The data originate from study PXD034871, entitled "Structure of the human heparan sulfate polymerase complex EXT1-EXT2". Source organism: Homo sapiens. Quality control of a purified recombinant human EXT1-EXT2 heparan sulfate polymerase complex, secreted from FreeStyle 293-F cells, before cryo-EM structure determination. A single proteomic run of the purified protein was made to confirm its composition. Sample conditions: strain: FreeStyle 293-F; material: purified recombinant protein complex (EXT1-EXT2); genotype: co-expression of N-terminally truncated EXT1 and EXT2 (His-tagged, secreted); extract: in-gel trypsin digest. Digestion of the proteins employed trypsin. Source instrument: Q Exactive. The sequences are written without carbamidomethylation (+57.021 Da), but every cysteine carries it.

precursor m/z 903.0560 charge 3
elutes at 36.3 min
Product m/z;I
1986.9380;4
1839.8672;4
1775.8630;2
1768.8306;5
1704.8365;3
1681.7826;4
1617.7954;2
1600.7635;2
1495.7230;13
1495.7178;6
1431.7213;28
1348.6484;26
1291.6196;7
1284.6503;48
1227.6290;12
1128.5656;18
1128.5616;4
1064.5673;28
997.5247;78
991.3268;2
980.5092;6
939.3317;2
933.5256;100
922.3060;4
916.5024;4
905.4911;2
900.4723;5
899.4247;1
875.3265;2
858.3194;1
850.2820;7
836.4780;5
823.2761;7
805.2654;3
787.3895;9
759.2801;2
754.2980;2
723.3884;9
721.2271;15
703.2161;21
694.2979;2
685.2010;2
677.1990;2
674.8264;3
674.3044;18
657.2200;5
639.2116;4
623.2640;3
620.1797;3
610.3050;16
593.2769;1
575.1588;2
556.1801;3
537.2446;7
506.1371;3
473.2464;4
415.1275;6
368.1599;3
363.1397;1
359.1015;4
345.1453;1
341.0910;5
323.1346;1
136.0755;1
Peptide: (-17.03)-QSCM(+15.99)NTFASWFGYMPLIHSQM(+15.99)R (0.99)
Mods: cyclisation to pyroglutamate on the N-terminus, oxidation on M4 and oxidation on M21
Theoretical neutral mass: 2706.1488 Da
Precursor error: -1.0 ppm
Neutral mass: 2706.146 Da
Ion assignments: 933.5256 -> y8-CH4SO | 997.5247 -> y8 | 1284.6503 -> y11-CH4SO | 1431.7213 -> y12-CH4SO | 1064.5673 -> y9-CH4SO | 1348.6484 -> y11 | 703.2161 -> b6-H2O | 674.3044 -> y5 | 1128.5656 -> y9 | 610.3050 -> y5-CH4SO | 721.2271 -> b6 | 1227.6290 -> y10-CH4SO | 723.3884 -> y6-CH4SO | 787.3895 -> y6 | 537.2446 -> y4 | 1291.6196 -> y10 | 850.2820 -> b7-H2O | 1495.7178 -> y12 | 341.0910 -> b3-H2O | 1768.8306 -> y14 | 900.4723 -> y7 | 836.4780 -> y7-CH4SO | 359.1015 -> b3 | 1839.8672 -> y15 | 473.2464 -> y4-CH4SO | 1681.7826 -> y13 | 922.3060 -> b8-NH3 | 1986.9380 -> y16 | 506.1371 -> b4 | 620.1797 -> b5 | 556.1801 -> b5-CH4SO | 1704.8365 -> y14-CH4SO | 674.8264 -> y11(2+) | 368.1599 -> int. FGY | 939.3317 -> b8 | 1775.8630 -> y15-CH4SO | 1617.7954 -> y13-CH4SO | 136.0755 -> immonium Y